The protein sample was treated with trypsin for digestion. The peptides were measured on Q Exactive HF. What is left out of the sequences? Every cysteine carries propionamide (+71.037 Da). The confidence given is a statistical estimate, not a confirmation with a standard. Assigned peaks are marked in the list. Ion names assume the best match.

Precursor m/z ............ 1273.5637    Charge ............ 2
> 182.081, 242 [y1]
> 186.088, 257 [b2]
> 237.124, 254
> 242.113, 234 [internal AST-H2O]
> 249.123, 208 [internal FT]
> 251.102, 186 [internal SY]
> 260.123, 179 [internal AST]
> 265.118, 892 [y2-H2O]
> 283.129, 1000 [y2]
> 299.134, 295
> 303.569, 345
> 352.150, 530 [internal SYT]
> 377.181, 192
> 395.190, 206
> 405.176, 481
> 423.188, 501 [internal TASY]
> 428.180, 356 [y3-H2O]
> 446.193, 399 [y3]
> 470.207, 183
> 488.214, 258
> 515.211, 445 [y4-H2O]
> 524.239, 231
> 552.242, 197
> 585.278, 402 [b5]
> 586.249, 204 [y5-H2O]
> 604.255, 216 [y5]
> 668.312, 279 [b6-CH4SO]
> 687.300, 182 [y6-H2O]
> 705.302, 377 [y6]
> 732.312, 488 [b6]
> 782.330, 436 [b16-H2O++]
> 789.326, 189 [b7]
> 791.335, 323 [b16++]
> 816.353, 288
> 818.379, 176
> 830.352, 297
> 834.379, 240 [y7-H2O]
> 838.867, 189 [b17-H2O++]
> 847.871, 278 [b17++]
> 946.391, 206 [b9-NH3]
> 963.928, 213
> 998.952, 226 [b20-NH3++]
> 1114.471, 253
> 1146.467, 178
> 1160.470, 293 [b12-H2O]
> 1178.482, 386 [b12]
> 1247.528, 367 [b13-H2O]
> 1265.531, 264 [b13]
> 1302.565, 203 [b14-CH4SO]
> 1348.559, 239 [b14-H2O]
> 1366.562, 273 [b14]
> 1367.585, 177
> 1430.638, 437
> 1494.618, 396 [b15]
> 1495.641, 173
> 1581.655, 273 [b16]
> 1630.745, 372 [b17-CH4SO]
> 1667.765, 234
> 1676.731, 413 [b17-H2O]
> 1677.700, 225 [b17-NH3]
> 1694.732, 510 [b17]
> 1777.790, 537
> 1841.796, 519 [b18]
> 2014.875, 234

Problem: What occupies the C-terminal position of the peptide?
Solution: Y, that is, tyrosine.

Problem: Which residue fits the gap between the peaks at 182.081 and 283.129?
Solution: gap=101.048; residue=threonine (T); residue mass=101.048

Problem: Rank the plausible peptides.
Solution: {"GQYVHM(+15.99)GSSGSASTQSLFTASYTY": "99%"}